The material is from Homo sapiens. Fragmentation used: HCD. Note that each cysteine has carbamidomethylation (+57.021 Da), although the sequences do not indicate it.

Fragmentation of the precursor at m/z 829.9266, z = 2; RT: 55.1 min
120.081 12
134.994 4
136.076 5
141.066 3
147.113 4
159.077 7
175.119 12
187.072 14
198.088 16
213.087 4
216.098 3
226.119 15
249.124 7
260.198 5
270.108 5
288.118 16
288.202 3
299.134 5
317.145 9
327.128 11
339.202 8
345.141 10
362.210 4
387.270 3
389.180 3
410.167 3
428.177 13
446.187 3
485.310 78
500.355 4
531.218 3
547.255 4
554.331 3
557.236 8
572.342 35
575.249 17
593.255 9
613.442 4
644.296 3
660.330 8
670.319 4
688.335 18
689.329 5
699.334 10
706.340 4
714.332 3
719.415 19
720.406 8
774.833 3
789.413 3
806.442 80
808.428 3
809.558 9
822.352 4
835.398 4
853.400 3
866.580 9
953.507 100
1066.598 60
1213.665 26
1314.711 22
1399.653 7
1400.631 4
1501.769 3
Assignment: GTGETFLFSFSPQLK
How sure: 99%
Formula: C78H115N17O23
Calculated mass: 1657.8352 Da
Precursor mass error: +2.1 ppm
Cleavages seen: 12 of 14
Ion assignments: F immonium 120.081; b2-H2O 141.066; y1 147.113; b2 159.077; internal GE 187.072; b3-H2O 198.088; b3 216.098; internal PQ 226.119; internal TF 249.124; y2 260.198; internal TGE-H2O 270.108; internal TGE 288.118; a4 317.145; b4-H2O 327.128; internal PQL 339.202; b4 345.141; internal TFL 362.210; b5-H2O 428.177; b5 446.187; y4 485.310; y5-H2O 554.331; y5 572.342; b6-H2O 575.249; b6 593.255; b7-H2O 688.335; b7 706.340; y6 719.415; y7-NH3 789.413; y7 806.442; b8-H2O 835.398; b8 853.400; y8 953.507; y9 1066.598; y10 1213.665; y11 1314.711; b13 1399.653